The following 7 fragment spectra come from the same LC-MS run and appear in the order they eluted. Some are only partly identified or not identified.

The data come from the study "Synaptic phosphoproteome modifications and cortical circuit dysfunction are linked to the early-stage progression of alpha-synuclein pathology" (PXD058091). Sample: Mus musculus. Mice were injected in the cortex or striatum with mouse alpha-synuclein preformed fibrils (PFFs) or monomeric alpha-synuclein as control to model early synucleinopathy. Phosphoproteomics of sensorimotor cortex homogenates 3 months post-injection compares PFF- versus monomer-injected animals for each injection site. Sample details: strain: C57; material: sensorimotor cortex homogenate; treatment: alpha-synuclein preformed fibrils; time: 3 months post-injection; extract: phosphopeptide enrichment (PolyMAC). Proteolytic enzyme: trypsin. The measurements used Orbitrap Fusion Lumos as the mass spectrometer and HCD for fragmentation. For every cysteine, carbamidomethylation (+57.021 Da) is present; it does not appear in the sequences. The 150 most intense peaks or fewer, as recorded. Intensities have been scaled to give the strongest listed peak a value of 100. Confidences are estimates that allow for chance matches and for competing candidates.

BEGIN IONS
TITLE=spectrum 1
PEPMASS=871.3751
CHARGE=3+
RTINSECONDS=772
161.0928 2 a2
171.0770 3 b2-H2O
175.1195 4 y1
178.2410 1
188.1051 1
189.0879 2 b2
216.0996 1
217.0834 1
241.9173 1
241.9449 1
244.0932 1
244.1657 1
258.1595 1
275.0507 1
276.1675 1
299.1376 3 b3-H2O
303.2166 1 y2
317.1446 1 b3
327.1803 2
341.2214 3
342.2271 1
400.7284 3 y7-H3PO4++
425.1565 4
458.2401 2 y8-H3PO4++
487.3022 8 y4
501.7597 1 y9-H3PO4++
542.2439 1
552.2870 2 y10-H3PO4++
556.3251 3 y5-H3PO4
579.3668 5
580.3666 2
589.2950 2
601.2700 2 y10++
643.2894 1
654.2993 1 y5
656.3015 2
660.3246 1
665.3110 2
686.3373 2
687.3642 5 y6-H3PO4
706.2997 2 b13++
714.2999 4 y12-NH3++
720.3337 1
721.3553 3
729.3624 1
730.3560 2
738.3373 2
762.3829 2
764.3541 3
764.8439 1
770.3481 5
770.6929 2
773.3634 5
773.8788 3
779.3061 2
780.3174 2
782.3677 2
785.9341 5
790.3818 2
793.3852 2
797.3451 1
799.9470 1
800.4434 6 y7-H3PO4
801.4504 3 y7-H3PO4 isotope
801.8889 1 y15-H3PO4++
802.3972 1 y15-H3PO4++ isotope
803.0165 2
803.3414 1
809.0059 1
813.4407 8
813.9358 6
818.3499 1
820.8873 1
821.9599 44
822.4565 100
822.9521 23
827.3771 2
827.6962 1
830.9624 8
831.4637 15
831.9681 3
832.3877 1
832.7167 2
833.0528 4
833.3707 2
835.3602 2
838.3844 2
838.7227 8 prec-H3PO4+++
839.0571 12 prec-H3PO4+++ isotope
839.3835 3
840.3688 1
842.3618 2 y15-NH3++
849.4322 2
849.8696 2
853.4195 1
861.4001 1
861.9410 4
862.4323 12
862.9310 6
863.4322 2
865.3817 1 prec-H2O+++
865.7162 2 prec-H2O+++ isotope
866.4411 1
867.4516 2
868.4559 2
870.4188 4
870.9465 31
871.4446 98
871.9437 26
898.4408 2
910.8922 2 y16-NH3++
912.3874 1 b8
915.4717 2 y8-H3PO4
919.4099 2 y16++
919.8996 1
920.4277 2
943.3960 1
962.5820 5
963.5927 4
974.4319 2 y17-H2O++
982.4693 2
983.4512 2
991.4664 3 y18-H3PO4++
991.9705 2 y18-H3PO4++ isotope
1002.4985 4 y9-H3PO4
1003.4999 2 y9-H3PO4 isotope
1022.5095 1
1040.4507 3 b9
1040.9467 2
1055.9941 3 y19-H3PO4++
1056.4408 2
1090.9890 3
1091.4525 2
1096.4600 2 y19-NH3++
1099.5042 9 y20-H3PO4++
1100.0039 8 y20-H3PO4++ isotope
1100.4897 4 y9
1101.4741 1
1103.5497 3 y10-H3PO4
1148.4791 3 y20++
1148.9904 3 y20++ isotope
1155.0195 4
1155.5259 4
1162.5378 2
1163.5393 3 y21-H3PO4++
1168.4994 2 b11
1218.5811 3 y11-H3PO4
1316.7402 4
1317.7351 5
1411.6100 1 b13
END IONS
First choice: STQSENQHQGAQDTSDLMS(ph)PSKR
Probability: 98%
Precursor mass error: +2.5 ppm
Share of listed intensity explained: 21%
Order taken from the database: S1-T2, S4-Q7, G10-A11, Q12-D13, S15-M18, P20-S21

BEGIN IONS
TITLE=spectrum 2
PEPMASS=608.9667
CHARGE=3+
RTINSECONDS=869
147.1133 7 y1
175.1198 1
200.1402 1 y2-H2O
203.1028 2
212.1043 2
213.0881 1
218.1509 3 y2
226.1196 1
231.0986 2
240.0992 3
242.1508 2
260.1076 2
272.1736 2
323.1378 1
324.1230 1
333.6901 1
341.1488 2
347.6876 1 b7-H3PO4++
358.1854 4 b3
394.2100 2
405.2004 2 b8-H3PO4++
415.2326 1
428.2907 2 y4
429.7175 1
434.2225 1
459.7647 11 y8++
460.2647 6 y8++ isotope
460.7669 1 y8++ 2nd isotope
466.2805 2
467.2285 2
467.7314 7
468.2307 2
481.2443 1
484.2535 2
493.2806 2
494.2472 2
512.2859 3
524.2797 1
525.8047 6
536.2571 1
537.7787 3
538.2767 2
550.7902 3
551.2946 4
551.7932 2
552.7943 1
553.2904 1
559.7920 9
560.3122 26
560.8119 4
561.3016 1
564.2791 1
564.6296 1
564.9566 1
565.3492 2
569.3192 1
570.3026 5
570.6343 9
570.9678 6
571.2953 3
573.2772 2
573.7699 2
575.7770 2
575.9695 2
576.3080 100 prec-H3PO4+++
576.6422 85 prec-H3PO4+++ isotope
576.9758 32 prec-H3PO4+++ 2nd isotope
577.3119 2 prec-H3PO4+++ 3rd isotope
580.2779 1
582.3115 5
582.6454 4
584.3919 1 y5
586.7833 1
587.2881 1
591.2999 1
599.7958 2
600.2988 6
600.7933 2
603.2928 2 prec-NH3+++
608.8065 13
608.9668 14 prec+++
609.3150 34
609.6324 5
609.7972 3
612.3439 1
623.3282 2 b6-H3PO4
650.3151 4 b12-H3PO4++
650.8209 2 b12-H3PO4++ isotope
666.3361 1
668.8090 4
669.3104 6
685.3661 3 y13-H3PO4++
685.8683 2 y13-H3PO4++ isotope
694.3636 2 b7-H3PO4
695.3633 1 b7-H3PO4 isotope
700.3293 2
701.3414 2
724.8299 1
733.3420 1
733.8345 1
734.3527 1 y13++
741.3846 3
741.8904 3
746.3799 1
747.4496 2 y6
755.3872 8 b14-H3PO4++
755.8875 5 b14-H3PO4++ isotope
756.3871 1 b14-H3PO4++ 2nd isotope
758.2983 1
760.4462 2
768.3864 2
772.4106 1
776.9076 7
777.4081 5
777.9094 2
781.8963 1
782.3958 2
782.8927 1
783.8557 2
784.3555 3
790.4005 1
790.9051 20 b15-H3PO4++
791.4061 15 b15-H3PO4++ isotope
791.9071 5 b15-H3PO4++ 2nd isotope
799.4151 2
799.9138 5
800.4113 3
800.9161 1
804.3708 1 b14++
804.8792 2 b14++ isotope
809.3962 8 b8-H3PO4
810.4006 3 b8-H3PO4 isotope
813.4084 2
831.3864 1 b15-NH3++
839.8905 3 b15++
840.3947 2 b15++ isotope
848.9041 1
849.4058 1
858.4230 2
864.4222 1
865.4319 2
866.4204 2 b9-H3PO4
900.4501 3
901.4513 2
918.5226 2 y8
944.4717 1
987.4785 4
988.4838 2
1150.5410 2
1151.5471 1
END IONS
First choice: SNRPVS(ph)ADGNYRPLAK
Probability: 99%
Precursor mass error: +5.6 ppm
Share of listed intensity explained: 53%
Order taken from the database: S1-R3, P4-D8, G9-N10, P13-L14

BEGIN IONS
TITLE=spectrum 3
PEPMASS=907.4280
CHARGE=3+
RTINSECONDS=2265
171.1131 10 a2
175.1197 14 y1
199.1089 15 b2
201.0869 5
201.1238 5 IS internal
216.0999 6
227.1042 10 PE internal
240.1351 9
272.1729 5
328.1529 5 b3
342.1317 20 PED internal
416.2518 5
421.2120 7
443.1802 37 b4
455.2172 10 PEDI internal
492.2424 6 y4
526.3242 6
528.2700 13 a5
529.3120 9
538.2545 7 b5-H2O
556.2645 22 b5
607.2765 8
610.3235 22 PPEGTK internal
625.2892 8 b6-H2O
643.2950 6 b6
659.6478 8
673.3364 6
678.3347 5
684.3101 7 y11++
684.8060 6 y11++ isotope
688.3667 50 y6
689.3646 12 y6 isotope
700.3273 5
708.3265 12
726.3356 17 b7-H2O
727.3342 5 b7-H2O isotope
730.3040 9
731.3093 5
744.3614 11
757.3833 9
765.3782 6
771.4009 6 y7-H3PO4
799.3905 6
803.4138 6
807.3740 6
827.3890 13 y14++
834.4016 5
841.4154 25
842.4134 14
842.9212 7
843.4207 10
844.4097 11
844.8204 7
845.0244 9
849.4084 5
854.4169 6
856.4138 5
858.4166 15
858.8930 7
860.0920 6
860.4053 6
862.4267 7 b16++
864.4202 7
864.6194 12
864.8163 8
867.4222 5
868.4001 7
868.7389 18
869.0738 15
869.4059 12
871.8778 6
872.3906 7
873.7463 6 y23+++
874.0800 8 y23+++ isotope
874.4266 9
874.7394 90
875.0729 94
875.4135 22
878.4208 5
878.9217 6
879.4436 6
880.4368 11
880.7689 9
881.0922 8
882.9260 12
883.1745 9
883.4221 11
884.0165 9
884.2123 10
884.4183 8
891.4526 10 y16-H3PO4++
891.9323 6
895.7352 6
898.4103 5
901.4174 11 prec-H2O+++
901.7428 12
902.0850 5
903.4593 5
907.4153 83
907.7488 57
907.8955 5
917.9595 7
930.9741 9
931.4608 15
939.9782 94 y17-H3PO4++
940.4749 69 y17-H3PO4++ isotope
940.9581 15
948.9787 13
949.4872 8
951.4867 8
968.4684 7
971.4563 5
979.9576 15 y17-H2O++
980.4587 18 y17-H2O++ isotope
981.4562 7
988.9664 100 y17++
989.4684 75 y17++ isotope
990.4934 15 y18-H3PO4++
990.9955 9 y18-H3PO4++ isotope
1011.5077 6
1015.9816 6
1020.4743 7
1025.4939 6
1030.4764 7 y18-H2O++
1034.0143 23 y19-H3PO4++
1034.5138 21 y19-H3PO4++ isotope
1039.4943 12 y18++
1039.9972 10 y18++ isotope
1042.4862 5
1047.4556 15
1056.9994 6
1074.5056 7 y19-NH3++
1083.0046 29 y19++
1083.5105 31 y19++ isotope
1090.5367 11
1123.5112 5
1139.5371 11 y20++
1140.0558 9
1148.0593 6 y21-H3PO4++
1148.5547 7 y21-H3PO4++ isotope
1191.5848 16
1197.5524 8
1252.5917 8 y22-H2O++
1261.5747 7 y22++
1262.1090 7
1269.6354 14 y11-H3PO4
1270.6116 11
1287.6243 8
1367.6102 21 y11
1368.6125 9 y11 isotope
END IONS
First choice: TPEDISTPPEGTKPCLQT(ph)PVTSER
Probability: 99%
Precursor mass error: +7.7 ppm
Share of listed intensity explained: 47%
Order taken from the database: P8-E10, G11-K13, P14-L16, Q17-T18, P19-V20, T21-E23

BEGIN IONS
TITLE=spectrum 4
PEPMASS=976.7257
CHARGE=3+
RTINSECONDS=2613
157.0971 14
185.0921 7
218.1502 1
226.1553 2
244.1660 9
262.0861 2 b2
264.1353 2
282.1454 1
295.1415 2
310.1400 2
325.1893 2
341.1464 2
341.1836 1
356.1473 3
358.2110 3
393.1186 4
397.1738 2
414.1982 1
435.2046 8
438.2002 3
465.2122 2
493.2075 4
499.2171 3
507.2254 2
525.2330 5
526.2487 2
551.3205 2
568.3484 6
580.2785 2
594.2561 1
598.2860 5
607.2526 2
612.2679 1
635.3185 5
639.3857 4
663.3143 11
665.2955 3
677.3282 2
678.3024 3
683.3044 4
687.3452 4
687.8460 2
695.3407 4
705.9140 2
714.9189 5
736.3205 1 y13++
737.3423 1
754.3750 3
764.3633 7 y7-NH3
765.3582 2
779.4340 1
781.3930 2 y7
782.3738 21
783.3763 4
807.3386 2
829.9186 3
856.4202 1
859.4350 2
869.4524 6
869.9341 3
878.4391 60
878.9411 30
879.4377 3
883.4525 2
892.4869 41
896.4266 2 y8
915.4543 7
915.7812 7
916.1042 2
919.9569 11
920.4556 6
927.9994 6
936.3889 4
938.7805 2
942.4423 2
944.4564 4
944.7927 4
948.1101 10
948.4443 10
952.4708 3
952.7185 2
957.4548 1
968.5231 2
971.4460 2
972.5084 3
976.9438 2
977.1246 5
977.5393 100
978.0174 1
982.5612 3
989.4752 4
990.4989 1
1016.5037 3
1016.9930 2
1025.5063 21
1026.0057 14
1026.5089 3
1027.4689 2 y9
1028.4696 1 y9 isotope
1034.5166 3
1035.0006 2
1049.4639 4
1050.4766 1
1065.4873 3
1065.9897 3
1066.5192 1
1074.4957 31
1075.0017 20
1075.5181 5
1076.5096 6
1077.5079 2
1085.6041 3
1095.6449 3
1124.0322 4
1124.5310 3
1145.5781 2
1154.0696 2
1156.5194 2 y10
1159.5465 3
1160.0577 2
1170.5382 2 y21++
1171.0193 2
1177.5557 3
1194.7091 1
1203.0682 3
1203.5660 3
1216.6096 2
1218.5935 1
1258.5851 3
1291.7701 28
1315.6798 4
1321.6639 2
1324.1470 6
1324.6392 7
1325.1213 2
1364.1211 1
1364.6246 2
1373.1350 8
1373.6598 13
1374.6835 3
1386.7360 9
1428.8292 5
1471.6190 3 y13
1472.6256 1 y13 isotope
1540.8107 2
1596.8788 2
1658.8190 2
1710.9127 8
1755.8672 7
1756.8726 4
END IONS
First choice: M(ox)NCS(ph)PTSQIDNIGEEEMDASTTHHK
Probability: 85%
Competing matches: another sequence or form (15%)
Precursor mass error: +4.9 ppm
Share of listed intensity explained: 3%
Order taken from the database: M1-N2, C3-S4, P5-I12, G13-E15, A19-K25
Apparently also in the isolation window: VAPEEHPVLLTEAPLNPK [z=2] - y2 244.1660, y3 358.2110, y5 568.3484, y6 639.3857, b6 663.3143, b8 859.4350, y9 982.5612, b10 1085.6041, y10 1095.6449, y11 1194.7091, y12 1291.7701, b13 1386.7360, y13 1428.8292, b15 1596.8788, b16 1710.9127

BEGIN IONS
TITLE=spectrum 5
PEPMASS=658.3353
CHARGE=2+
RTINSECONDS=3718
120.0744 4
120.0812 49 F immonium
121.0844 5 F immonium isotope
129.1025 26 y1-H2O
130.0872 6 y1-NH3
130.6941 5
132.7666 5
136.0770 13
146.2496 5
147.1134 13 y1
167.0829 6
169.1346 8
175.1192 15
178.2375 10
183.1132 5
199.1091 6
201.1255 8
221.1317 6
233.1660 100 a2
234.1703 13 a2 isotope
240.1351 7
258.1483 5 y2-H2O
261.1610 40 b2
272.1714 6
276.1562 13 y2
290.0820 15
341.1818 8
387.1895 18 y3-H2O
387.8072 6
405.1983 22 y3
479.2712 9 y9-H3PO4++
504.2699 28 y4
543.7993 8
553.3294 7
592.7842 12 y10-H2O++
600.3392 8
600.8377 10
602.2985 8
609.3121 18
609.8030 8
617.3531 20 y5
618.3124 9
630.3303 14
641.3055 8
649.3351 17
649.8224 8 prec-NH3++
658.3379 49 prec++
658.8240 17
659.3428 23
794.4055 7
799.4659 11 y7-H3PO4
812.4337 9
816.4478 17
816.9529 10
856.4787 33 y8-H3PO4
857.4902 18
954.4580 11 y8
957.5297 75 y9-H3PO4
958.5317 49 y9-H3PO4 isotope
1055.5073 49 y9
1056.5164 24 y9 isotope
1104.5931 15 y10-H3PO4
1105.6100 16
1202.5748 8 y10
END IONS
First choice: IFTGS(ph)LLVEEK
Probability: 99%
Precursor mass error: +6.7 ppm
Share of listed intensity explained: 66%
Order taken from the database: G4-L6

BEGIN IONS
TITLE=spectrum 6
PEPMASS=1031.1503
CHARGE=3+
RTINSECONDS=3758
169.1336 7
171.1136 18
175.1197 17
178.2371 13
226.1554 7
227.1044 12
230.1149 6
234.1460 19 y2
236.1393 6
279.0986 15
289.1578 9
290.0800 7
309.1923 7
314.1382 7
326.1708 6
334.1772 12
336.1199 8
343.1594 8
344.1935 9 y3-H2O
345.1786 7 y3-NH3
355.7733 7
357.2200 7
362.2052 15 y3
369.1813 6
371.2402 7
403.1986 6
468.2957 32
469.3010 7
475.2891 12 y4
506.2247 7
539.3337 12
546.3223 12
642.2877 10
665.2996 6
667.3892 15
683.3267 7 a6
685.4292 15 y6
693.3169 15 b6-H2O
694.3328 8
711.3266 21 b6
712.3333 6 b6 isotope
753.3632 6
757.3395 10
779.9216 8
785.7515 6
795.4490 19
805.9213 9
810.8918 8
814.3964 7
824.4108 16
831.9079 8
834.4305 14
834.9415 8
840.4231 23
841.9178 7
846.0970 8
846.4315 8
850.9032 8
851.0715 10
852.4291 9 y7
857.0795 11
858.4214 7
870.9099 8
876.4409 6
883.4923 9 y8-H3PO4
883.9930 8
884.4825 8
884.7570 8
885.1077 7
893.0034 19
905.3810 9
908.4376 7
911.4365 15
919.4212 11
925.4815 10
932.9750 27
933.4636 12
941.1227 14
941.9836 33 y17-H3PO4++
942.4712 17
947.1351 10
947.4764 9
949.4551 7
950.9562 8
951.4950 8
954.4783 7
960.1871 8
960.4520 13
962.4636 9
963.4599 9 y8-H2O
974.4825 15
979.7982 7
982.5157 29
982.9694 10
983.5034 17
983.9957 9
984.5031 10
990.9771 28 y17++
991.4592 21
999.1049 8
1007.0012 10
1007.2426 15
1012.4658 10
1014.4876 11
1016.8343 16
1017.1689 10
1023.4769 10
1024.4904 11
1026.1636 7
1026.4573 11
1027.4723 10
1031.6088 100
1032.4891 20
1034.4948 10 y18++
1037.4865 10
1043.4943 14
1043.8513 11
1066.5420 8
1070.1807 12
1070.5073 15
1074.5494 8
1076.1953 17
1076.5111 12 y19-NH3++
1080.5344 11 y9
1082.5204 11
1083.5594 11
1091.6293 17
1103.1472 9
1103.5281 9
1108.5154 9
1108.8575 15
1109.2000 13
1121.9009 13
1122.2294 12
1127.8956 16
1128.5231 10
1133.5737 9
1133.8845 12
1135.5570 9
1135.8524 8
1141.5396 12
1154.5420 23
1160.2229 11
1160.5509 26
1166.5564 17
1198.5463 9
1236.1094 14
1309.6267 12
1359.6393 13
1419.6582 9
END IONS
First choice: GHTQTWPDTSSPEVMQTQVES(ph)PLLQSK
Probability: 90%
Precursor mass error: +9.2 ppm
Share of listed intensity explained: 14%
Order taken from the database: G1-W6, P7-T9, S11-Q18, V19-E20, P22-L23, S26-K27

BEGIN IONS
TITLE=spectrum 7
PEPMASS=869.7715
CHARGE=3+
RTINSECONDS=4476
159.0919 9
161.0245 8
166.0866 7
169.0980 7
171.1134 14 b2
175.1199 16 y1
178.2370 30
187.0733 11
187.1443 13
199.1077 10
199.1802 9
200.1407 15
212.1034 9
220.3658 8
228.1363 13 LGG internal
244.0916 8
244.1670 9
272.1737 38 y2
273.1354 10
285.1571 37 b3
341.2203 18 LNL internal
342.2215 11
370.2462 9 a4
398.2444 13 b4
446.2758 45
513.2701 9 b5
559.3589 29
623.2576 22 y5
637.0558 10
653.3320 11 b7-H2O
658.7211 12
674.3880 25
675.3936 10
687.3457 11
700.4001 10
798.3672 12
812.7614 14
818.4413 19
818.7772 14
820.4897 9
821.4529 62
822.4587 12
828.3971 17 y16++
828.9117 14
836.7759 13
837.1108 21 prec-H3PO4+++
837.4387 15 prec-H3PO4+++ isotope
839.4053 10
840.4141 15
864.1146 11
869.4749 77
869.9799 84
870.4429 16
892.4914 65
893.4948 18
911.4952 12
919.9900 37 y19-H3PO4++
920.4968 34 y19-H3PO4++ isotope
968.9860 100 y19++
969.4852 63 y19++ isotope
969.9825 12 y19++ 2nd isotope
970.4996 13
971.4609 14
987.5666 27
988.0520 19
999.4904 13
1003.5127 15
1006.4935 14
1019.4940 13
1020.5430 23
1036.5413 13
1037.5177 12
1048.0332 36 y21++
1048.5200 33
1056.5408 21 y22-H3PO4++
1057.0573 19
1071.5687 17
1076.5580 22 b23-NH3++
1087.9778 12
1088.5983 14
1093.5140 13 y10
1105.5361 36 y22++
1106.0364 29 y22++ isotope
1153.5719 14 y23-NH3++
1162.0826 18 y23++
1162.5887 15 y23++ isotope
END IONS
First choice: GLNLDGTPALSTLGGFSPASKPSS(ph)PR
Probability: 75%
Competing matches: GLNLDGTPALSTLGGFSPASKPS(ph)SPR (10%); another sequence or form (15%)